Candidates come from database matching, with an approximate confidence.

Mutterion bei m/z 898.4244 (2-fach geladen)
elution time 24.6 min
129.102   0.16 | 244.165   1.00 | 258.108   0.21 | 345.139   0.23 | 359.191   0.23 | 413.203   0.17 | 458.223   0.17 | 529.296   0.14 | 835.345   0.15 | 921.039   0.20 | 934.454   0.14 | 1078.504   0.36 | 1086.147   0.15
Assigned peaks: y2 = 244.165, y3 = 359.191, y5 = 529.296, y8 = 934.454, y10 = 1078.504, b5 = 458.223, y1-H2O = 129.102, GEA internal = 258.108, SGEA internal = 345.139
Candidates, best first:
#1 LSGEALM(+15.99)GSEEFGIDPK (probable, 90%)
Chemical formula: C77H122N18O29S; Theoretical neutral mass: 1794.8346 Da; Mass error: -0.2 ppm; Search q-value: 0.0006; Residues the ladder does not order: L1-A5, L6-M7, G8-S9, E10-F12, G13-I14, P16-K17

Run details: Experimental condition: material: biological traces on historical clothing; extract: SDS-PAGE single band, trypsin digest. Protease for the digest: trypsin. The experiment used Orbitrap Astral as its mass spectrometer.